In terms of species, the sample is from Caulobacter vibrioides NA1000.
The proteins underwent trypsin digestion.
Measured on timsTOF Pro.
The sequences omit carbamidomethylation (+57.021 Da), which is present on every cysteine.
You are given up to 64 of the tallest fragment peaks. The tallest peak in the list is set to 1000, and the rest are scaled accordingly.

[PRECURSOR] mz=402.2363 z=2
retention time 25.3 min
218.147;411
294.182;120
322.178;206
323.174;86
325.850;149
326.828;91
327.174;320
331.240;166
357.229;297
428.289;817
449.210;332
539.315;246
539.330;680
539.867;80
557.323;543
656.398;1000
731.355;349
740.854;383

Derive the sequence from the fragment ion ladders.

Precursor m/z 402.2363 at 2+ works out to 802.458 Da neutral mass.

y ladder as read from the C-terminus, with water plus a proton (19.018) as the base:
y2 218.147: +199.129 = a gap that could be A + K
y3 331.240: +113.093 = L/I
y4 428.289: +97.049 = P
y5 557.323: +129.034 = E
y6 656.398: +99.075 = V
From the last y ion up to MH+: 147.07 = F

These singly charged ions give only part of the sequence: FVEPL{199.129}. Mass does not tell L from I, so L stands for either.

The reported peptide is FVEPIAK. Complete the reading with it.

199.129 = AK (calculated 199.132)
Its calculated mass is 802.459 Da, and the precursor gives 802.458.

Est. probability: 99%
Fragment matches: 218.147 is y2; 331.240 is y3; 428.289 is y4; 539.315 is y5-H2O; 557.323 is y5; 656.398 is y6